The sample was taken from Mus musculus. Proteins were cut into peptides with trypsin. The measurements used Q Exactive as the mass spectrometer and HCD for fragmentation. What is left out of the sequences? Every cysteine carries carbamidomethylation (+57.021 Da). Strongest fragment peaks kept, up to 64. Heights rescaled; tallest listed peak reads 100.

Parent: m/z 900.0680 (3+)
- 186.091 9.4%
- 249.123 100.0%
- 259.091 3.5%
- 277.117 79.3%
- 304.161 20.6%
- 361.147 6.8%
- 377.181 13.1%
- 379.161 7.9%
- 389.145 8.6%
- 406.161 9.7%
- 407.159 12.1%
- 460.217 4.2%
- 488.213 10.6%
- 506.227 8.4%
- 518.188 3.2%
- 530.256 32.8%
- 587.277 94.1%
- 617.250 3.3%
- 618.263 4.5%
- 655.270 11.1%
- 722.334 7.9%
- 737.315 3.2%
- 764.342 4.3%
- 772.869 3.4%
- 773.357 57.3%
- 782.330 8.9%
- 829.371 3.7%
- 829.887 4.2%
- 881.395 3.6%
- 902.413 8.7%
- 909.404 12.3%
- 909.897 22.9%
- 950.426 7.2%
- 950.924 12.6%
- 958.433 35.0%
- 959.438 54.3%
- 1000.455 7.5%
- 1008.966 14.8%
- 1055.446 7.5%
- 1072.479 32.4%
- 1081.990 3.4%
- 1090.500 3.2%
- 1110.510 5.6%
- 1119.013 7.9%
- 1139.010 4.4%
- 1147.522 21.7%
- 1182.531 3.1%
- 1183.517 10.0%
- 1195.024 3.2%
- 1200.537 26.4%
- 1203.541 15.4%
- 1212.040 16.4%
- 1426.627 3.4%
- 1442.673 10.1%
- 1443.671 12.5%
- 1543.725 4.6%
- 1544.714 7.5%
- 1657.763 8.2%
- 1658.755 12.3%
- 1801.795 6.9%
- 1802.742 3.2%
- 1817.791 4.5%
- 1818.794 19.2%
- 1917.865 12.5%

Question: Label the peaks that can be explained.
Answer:
- 304.16: y2 +ER
- 530.26: y4 +PE
- 587.28: y5 +G
- 773.36: y6 +W
- 958.43: y8 +GQ
- 1072.48: y9 +N
- 1200.54: y10 +Q
- 1442.67: y11 +K(gg)
- 1543.73: y12 +T
- 1657.76: y13 +N
- 1817.79: y14 +C
- 909.40: y14^2+
- 277.12: b2 +FE
- 406.16: b3 +E
- 782.33: b7
- 881.40: b8 +V
- 1055.45: y9-NH3
- 1182.53: y10-H2O
- 1183.52: y10-NH3
- 950.43: y15-NH3^2+
- 249.12: a2
- 259.09: EE internal
- 377.18: GGYV internal
- 618.26: CNTK(gg) internal
- 950.92: y15-NH3^2+ isotope
- 1443.67: y11 isotope
- 1658.76: y13 isotope

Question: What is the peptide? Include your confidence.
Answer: FEEGGYVVCNTK(gg)QNGQWGPEER
ID confidence: almost certain, 99%

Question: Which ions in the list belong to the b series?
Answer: b2, b3, b7 and b8.